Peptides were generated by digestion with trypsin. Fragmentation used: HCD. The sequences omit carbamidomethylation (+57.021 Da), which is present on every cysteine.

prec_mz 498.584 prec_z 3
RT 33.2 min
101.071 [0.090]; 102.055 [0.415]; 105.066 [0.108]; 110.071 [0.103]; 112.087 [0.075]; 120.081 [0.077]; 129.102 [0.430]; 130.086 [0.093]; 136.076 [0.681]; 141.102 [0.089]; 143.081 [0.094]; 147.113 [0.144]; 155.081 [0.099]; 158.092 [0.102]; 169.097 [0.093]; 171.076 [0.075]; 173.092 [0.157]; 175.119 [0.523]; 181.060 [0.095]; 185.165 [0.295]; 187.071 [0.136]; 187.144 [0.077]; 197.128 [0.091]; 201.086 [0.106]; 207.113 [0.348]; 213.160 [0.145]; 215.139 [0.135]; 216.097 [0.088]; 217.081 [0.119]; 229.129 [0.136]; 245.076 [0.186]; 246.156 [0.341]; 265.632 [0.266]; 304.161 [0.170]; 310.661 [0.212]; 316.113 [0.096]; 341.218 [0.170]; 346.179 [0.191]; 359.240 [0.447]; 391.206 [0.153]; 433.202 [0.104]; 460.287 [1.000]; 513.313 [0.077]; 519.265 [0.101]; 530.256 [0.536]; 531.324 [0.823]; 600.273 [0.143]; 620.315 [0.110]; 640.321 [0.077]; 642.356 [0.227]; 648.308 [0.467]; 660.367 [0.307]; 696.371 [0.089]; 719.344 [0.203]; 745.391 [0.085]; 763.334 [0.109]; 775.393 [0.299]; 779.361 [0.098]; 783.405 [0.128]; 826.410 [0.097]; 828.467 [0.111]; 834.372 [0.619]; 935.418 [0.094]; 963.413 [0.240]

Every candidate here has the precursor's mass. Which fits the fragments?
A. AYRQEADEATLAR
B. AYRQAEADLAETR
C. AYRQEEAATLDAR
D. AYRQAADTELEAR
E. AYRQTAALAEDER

It is A, AYRQEADEATLAR. How many b and y ions match? 13 for A, 5 for B, 5 for C, 4 for D and 7 for E.

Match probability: 0.99
Ions assigned: 175.119 [y1], 246.156 [y2], 359.240 [y3], 460.287 [y4], 531.324 [y5], 660.367 [y6], 775.393 [y7], 391.206 [b3], 519.265 [b4], 648.308 [b5], 719.344 [b6], 834.372 [b7], 963.413 [b8], 158.092 [y1-NH3], 229.129 [y2-NH3], 513.313 [y5-H2O], 642.356 [y6-H2O], 207.113 [a2], 620.315 [a5], 935.418 [a8], 155.081 [int(AT-H2O)], 173.092 [int(AT)], 187.071 [int(AD)], 187.144 [int(TL-CO)], 197.128 [int(TL-H2O)], 201.086 [int(EA)], 215.139 [int(TL)], 217.081 [int(DE-CO)], 245.076 [int(DE)], 316.113 [int(EAD)], 101.071 [imm Q], 102.055 [imm E], 112.087 [imm R-NH3], 136.076 [imm Y]